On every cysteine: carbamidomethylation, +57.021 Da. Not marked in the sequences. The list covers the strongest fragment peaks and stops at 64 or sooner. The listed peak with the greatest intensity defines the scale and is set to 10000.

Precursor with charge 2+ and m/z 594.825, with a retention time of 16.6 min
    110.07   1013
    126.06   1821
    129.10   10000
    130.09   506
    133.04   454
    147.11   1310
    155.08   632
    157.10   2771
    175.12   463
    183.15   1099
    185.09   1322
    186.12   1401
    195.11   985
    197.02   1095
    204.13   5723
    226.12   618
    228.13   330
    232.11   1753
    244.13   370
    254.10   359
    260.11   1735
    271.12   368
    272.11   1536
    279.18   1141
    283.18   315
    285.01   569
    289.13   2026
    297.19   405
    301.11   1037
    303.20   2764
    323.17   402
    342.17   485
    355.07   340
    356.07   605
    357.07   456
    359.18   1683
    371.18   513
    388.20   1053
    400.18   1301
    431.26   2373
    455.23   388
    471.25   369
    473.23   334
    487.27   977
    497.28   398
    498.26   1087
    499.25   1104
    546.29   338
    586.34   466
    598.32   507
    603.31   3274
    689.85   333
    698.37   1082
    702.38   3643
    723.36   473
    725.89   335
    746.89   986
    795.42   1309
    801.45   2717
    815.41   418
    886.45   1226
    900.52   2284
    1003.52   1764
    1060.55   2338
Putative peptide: KCVVVGDGAVGK
How sure: firm
PTMs: only the fixed ones
Theoretical neutral mass: 1187.6332 Da
Peptide ends: one end was not made by the enzyme
Residues whose order the peaks leave open: none
Ions assigned:
y_1-H2O 129.10
y_1-NH3 130.09
immonium C(cam) 133.04
y_1 147.11
internal-VG 157.10
y_2-H2O 186.12
y_2 204.13
internal-GAV 228.13
internal-CV-CO 232.11
internal-CV 260.11
b_2-H2O 271.12
b_2-NH3 272.11
b_2 289.13
internal-GDGA 301.11
y_3 303.20
internal-CVV 359.18
b_3-NH3 371.18
b_3 388.20
y_5 431.26
b_4 487.27
y_6 546.29
b_5 586.34
y_7 603.31
y_8 702.38
y_9 801.45
b_8 815.41
b_9 886.45
y_10 900.52
y_11 1060.55

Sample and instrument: Sampled organism(s): Homo sapiens. Experimental condition: material: sputum. Proteolysis was carried out with trypsin. The mass spectrometer used for acquisition was Q Exactive HF.